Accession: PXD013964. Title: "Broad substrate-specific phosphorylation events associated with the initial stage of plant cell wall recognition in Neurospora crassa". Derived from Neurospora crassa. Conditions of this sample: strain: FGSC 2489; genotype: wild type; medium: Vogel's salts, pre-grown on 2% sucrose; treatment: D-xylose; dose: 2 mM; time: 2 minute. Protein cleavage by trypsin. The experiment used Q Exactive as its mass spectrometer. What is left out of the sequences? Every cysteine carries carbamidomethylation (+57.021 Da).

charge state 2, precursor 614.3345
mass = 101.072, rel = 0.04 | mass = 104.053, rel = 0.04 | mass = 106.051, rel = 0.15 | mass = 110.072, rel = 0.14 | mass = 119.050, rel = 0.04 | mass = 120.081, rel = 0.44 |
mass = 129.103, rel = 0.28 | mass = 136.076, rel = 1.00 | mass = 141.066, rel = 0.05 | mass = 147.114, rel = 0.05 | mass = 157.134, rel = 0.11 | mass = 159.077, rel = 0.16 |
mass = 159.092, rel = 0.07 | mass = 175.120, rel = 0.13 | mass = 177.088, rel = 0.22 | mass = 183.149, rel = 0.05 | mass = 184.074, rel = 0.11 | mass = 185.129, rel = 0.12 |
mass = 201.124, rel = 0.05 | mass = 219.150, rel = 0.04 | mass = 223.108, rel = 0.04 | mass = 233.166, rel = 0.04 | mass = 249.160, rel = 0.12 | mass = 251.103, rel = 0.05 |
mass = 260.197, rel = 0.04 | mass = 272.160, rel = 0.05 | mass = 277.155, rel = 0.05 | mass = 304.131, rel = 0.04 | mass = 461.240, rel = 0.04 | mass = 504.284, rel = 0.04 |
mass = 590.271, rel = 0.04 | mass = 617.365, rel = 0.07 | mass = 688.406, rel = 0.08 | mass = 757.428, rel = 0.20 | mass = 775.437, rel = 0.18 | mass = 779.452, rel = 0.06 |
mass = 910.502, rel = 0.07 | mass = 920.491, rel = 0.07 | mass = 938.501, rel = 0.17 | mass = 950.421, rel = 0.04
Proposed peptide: KVEFLASYLAS
ID confidence: secure, 99%
Modifications: none
Formula: C58H90N12O17
Monoisotopic mass: 1226.6547 Da
Mass error: -0.2 ppm
Species: Neurospora crassa
Termini: one end was not made by the enzyme
Ions assigned: y1 = 106.051, immonium F = 120.081, immonium Y = 136.076, internal-LA-CO = 157.134, y2-H2O = 159.077, y2 = 177.088, internal-LA = 185.129, internal-SY-CO = 223.108, internal-YL-CO = 249.160, internal-SY = 251.103, y3-H2O = 272.160, internal-YL = 277.155, b8-NH3++ = 461.240, b4 = 504.284, b5 = 617.365, b6 = 688.406, b7-H2O = 757.428, b7 = 775.437, a8 = 910.502, b8-H2O = 920.491, b8 = 938.501